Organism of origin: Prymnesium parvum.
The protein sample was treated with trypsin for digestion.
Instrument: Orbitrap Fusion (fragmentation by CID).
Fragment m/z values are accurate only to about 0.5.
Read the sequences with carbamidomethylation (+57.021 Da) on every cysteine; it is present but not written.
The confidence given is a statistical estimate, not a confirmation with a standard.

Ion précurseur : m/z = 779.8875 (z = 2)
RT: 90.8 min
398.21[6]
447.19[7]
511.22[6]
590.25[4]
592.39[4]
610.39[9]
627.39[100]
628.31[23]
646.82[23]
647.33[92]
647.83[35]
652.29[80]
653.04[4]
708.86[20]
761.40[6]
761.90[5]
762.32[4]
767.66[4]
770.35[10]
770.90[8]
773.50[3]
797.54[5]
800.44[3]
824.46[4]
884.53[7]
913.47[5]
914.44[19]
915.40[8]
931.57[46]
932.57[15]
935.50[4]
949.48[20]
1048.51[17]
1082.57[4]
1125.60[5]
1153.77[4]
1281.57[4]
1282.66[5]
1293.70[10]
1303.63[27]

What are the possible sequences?
AALPSAVDDELAQMK 99%

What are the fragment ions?
b6+ = 511.22, y5+ = 590.25, b7-H2O+ = 592.39, b7+ = 610.39, y12++ = 652.29, y13++ = 708.86, parent-H2O++ = 770.90, y8+ = 949.48, y9+ = 1048.51, b11+ = 1082.57, a12+ = 1125.60, b12+ = 1153.77, b13+ = 1281.57, y12+ = 1303.63

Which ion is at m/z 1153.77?
m/z 1153.77 is b12+: the first 12 residues (AALPSAVDDELA), charge 1+.